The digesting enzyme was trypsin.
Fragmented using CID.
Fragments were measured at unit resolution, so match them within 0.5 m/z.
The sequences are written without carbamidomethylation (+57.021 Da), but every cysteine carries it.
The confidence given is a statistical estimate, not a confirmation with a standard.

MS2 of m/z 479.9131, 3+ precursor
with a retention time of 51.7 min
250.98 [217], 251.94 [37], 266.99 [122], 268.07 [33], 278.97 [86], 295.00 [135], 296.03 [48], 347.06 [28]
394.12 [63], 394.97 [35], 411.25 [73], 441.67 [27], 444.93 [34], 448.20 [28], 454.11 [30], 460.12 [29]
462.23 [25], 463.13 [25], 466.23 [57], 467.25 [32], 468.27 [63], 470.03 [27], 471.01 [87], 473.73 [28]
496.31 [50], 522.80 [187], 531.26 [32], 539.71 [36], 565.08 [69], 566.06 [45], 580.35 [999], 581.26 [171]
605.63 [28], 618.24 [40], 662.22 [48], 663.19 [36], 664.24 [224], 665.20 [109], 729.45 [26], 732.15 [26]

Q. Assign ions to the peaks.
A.
- 347.06: y3 +SIK
- 460.12: y4 +I
- 531.26: y5 +A
- 466.23: y8 2+ +RED
- 522.80: y9 2+ +L
- 580.35: y10 2+ +D
- 278.97: b2 +DY
- 394.12: b3 +D
- 454.11: b7 2+
- 250.98: a2

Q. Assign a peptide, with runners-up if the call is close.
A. DYDLREDAISIK (secure, 99%)

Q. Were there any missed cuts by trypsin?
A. The sequence shows 1: after R5.

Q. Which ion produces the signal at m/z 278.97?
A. m/z 278.97, ion b2, the first 2 residues (DY), charge 1+.

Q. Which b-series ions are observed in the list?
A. b2, b3 and b7.